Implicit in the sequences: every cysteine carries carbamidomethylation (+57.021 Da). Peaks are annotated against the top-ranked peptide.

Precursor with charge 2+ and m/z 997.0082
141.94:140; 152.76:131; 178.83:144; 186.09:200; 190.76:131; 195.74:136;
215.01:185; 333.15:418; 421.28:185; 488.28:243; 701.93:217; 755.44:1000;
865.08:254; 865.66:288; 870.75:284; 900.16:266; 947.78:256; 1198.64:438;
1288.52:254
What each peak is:
- b2, 186.09
- b3, 333.15
- y13, 1198.64
Peptide candidates:
1. NAFYDALNAIEPVAGGGSVK | 60%

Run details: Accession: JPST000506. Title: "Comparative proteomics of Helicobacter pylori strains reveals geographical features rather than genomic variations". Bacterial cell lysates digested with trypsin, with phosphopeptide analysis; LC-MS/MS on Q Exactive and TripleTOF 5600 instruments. The protease here was trypsin.